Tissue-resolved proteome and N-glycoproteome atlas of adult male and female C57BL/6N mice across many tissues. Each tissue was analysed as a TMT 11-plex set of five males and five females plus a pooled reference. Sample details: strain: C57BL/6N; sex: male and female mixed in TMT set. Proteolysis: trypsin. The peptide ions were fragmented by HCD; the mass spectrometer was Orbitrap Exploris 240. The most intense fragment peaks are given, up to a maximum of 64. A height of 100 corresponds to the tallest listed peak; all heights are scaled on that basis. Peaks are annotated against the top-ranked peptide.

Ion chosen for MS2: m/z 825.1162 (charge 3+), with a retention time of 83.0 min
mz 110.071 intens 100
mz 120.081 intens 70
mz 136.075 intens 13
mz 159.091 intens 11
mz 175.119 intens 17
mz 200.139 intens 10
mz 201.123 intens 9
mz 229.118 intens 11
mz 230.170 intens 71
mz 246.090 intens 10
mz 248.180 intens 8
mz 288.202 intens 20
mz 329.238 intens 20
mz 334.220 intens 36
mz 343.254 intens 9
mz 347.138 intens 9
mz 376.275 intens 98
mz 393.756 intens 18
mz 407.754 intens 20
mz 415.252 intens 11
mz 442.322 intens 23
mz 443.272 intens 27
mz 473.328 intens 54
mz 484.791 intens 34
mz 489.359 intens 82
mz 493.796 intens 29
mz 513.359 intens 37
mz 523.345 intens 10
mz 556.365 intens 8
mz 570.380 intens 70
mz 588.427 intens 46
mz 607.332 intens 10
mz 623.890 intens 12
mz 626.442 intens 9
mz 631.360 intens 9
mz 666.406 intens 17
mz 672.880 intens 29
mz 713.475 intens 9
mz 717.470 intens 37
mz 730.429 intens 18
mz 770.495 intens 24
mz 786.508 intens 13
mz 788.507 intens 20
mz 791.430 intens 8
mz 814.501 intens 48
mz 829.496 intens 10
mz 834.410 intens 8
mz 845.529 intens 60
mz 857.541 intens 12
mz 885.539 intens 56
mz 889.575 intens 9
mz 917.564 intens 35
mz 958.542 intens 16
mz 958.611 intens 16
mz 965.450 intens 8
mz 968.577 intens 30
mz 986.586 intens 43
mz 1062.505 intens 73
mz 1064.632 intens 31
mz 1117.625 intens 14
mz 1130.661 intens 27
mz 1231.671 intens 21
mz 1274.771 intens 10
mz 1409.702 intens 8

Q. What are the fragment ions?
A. y_1 (175.119), y_7 (834.410), y_8 (965.450), y_9 (1062.505), y_12 (1409.702), b_1 (343.254), b_3 (513.359), b_4 (626.442), b_5 (713.475), b_6 (770.495), b_7 (917.564), b_8 (1064.632), b_10 (1274.771), a_7 (889.575), imm(H) (110.071), imm(F) (120.081), cleaved tag (230.170)

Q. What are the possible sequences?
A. [TMT6plex]-LLGLSGFFPLHPMMITNAER
Probability: 0.99
Probable co-eluting peptide: [TMT6plex]-VLAGPFATMNLGDLGAEVIK[TMT6plex] (3+), giving y_1 (376.275), b_2 (442.322), y_2 (489.359), b_4 (570.380), y_3 (588.427), y_4 (717.470), y_5 (788.507), b_6 (814.501), y_6 (845.529), b_7 (885.539), y_7 (958.611), b_8 (986.586), b_9 (1117.625), y_9 (1130.661), b_10 (1231.671)